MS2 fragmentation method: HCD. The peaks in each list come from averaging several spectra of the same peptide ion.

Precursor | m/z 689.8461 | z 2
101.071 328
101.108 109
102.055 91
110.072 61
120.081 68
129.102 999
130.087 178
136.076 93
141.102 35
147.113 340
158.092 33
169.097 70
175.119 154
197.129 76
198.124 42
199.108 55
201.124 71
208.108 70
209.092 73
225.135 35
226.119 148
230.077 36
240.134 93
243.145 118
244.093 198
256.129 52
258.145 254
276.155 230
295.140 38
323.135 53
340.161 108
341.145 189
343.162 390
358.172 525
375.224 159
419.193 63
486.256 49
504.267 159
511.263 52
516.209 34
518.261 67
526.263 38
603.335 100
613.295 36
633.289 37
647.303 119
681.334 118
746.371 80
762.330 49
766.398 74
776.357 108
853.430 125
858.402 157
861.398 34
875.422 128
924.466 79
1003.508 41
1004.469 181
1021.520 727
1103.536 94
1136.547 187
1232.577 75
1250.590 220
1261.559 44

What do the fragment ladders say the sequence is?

The precursor is at m/z 689.8461, its charge is 2+, and its neutral mass is 1377.678 Da.

With water plus a proton (19.018) as the starting point, the y ladder from the C-terminus reads:
y1 147.113: +128.095 = K
y2 276.155: +129.042 = E
y3 375.224: +99.069 = V
y4 504.267: +129.043 = E
y5 603.335: +99.068 = V
y6 766.398: +163.063 = Y
y7 853.430: +87.032 = S
y8 924.466: +71.036 = A
y9 1021.520: +97.054 = P
y10 1136.547: +115.027 = D
y11 1250.590: +114.043 = N
What is left from the last y ion to MH+: 128.09 = K

b ions in order from the N-terminus, measured from a proton (1.007):
b2 243.145: +242.138 = a gap (could be E + L/I, or K + N, in either order)
b3 358.172: +115.027 = D
b5 526.263: +168.091 = a gap (could be A + P, in either order)
b6 613.295: +87.032 = S
b7 776.357: +163.062 = Y
b8 875.422: +99.065 = V
b9 1004.469: +129.047 = E
b10 1103.536: +99.067 = V
b11 1232.577: +129.041 = E
Delta (MH+ - H2O - last b): 128.10 = K

Match: KNDPASYVEVEK, calculated mass 1377.678 Da.

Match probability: 99%
Peak assignments: a1 101.108; Imm-E 102.055; y1-H2O 129.102; y1-NH3 130.087; Imm-Y 136.076; int. PA-CO 141.102; y1 147.113; int. PA 169.097; b2-H2O 225.135; b2-NH3 226.119; int. ND 230.077; b2 243.145; int. PAS 256.129; y2-H2O 258.145; y2 276.155; b3-H2O 340.161; b3-NH3 341.145; b3 358.172; y3 375.224; int. PASY 419.193; y4-H2O 486.256; y4 504.267; y9++ 511.263; int. PASYV 518.261; b5 526.263; y5 603.335; b6 613.295; int. PASYVE 647.303; p-NH3++ 681.334; y6 766.398; b7 776.357; y7 853.430; b8-NH3 858.402; b8 875.422; y8 924.466; y9-H2O 1003.508; b9 1004.469; y9 1021.520; b10 1103.536; y10 1136.547; b11 1232.577; y11 1250.590